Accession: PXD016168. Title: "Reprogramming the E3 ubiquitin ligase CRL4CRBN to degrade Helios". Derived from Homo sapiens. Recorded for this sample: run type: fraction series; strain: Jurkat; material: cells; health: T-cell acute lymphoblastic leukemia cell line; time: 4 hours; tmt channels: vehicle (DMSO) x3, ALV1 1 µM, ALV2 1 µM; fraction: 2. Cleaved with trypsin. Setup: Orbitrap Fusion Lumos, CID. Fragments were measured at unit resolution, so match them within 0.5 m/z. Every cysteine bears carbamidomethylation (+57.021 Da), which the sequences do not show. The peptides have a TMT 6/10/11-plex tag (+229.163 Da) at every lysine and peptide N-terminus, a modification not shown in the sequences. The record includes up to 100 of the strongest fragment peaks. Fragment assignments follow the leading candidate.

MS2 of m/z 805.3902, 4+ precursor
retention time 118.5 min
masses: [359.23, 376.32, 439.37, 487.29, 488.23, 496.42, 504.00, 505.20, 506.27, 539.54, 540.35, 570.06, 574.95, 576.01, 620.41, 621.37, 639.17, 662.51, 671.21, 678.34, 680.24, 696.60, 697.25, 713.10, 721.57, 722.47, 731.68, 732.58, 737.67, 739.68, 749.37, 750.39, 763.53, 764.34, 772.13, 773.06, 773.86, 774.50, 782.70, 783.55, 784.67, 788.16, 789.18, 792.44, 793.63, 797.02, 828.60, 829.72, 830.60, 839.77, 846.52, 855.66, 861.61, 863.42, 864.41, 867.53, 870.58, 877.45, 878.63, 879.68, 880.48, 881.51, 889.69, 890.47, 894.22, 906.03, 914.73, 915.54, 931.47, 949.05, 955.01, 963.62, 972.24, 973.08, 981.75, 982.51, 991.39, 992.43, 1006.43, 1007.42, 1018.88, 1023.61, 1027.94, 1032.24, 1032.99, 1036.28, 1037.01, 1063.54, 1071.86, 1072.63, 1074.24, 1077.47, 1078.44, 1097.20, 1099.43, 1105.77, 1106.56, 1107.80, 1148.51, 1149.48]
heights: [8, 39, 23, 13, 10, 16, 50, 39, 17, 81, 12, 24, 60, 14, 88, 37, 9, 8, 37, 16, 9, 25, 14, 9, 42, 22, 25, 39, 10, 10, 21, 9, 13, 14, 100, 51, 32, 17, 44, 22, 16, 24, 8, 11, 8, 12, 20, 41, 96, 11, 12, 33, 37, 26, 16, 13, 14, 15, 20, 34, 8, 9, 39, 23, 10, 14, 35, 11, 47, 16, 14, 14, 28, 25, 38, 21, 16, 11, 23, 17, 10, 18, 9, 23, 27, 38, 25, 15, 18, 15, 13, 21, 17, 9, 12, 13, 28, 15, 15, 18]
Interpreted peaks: 359.23 (b1), 376.32 (y1), 620.41 (y3), 621.37 (y3 13C), 678.34 (b4), 721.57 (y10²⁺), 749.37 (y4), 750.39 (y4 13C), 772.13 (y11²⁺), 782.70 (b13²⁺), 828.60 (y12²⁺), 863.42 (y5), 864.41 (y5 13C), 877.45 (b6), 889.69 (b15²⁺), 914.73 (y14²⁺), 972.24 (y15²⁺), 981.75 (b17-H2O²⁺), 991.39 (y6), 992.43 (y6 13C), 1006.43 (b7), 1007.42 (b7 13C), 1036.28 (y16²⁺), 1071.86 (y17²⁺), 1077.47 (b8), 1078.44 (b8 13C), 1148.51 (b9)
ID: EFGDQAEAAQDATLTTTTFQNEDEK (0.99)
Calculated mass: 3217.5305 Da; Precursor mass error: +0.4 ppm; Explained intensity: 34%; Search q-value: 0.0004; Source protein: Condensin complex subunit 3 (NCAPG, Q9BPX3); Position in protein: 900-924; Residues whose order the peaks leave open: F2-D4, Q5-A6, A12-T13, T16-F19, D23-E24